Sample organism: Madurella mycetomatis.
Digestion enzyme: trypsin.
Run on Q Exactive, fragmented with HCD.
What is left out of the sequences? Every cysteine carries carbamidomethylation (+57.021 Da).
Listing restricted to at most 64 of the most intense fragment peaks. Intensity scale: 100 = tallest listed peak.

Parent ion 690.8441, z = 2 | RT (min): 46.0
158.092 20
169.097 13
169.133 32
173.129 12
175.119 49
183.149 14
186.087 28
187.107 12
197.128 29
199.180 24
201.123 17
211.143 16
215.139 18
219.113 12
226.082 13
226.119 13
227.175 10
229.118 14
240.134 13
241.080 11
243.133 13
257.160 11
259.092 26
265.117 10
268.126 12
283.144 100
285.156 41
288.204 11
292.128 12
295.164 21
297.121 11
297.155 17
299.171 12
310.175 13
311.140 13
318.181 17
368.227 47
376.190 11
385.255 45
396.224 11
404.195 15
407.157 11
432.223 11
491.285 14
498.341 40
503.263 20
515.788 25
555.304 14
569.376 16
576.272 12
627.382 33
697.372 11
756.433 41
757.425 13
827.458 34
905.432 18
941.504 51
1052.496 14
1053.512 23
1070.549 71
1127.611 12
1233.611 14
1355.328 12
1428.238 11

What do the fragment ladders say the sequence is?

The precursor is at m/z 690.8441, its charge is 2+, and its neutral mass is 1379.674 Da.

y series, C-terminal end first, starting from the mass of water plus a proton (19.018):
y1 175.119: +156.101 = R
y2 288.204: +113.085 = L/I
y3 385.255: +97.051 = P
y4 498.341: +113.086 = L/I
y5 627.382: +129.041 = E
y6 756.433: +129.051 = E
y7 827.458: +71.025 = A
y8 941.504: +114.046 = N
y9 1070.549: +129.045 = E
y10 1233.611: +163.062 = Y
From the final y ion to the full peptide (MH+): 147.07 = F

Calculated mass 1379.672 Da; matched peptide FYENAEELPLR. The mass differences alone cannot distinguish L from I.

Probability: 99%
Matched peaks: [(175.119, "y1 +R"), (288.204, "y2 +L"), (385.255, "y3 +P"), (498.341, "y4 +L"), (627.382, "y5 +E"), (756.433, "y6 +E"), (827.458, "y7 +A"), (941.504, "y8 +N"), (1070.549, "y9 +E"), (1233.611, "y10 +Y"), (311.140, "b2 +FY"), (158.092, "y1-17"), (368.227, "y3-17"), (1053.512, "y9-17"), (283.144, "a2"), (183.149, "int. LP-28"), (186.087, "int. NA"), (211.143, "int. LP"), (215.139, "int. EL-28"), (241.080, "int. EE-18"), (243.133, "int. EL"), (259.092, "int. EE"), (407.157, "int. YEN")]